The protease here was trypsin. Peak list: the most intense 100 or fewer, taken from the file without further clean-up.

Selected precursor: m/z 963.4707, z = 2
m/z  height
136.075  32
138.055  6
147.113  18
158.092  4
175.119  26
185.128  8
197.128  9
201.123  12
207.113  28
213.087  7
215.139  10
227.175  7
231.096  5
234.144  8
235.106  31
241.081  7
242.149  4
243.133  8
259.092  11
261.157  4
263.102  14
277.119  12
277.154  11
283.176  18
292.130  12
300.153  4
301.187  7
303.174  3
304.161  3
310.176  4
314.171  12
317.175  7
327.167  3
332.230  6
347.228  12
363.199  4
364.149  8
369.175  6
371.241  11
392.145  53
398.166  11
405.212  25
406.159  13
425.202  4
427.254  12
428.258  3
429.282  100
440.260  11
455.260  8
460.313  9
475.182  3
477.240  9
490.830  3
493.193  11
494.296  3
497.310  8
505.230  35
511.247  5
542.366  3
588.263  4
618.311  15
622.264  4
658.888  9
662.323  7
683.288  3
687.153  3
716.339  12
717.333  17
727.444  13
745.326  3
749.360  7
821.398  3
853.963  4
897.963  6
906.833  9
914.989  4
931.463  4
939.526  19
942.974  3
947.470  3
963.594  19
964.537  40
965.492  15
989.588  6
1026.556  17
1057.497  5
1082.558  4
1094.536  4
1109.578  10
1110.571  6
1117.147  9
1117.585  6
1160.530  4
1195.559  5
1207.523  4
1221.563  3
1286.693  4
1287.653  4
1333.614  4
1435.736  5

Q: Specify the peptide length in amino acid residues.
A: A total of 17 residues.

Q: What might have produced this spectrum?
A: SFEEFLM[Oxidation]SPDANIPGKK, probability 99%

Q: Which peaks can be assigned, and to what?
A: y1 at 147.113 | a2 at 207.113 | b2 at 235.106 | int(PGK) at 283.176 | y3 at 332.230 | b3 at 364.149 | int(PDAN) at 398.166 | int(FEE) at 406.159 | y4 at 429.282 | b4-H2O at 475.182 | b4 at 493.193 | int(PDANI) at 511.247 | y5 at 542.366 | y7 at 727.444 | precursor-CH4SO++ at 931.463 | y9 at 939.526 | y10 at 1026.556

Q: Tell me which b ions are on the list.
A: b2, b3 and b4.